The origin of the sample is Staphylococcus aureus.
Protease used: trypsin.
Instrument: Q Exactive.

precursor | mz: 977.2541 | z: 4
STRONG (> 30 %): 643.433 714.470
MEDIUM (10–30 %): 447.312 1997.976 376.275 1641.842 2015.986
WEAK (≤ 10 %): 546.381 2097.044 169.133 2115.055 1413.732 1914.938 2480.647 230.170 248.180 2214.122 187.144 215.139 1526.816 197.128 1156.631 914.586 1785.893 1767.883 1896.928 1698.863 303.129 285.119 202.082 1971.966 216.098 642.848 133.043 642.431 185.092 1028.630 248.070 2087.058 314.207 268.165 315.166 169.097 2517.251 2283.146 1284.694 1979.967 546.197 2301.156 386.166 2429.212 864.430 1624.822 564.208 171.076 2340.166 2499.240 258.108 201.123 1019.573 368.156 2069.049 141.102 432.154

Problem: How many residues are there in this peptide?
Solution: A total of 33 residues.

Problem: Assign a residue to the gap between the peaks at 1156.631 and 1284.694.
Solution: Delta = 128.063; match: glutamine (Q) (residue mass 128.059).

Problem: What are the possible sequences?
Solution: (+229.16)-TIVFNTNHQELDGSETVVSGASC(+57.02)TTNSLAPVAK(+229.16) (confidence 0.99)

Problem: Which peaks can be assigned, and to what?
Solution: y1 = 376.28; y2 = 447.31; y3 = 546.38; y4 = 643.43; y5 = 714.47; y7 = 914.59; y8 = 1028.63; b7 = 1019.57; b8 = 1156.63; b9 = 1284.69; b9²⁺ = 642.85; b10 = 1413.73; b11 = 1526.82; b12 = 1641.84; b13 = 1698.86; b14 = 1785.89; b15 = 1914.94; b16 = 2015.99; b17 = 2115.06; b18 = 2214.12; b19 = 2301.16; b21 = 2429.21; b12-NH3 = 1624.82; b14-H2O = 1767.88; b15-H2O = 1896.93; b16-H2O = 1997.98; b17-H2O = 2097.04; b19-H2O = 2283.15; b20-H2O = 2340.17; b22-NH3 = 2499.24; a17 = 2087.06; int(AP-CO) = 141.10; int(AP) = 169.10; int(PV-CO) = 169.13; int(PV) = 197.13; int(TV) = 201.12; int(NS) = 202.08; int(NT) = 216.10; int(SC(+57.02)) = 248.07; int(QE) = 258.11; int(APV) = 268.17; int(TNS-H2O) = 285.12; int(TNS) = 303.13; int(NSL) = 315.17; Imm-C(cam) = 133.04; cleaved tag = 230.17

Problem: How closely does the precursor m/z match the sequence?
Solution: Calc. m/z 977.2543, error -0.2 ppm.

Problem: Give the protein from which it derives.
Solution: Glyceraldehyde-3-phosphate dehydrogenase (gapA, P0A038), residues 129 to 161; the same sequence is also encoded elsewhere (other genes: 10).

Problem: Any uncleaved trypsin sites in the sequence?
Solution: Missed cleavages: none.

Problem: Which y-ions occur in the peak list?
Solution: y1, y2, y3, y4, y5, y7 and y8.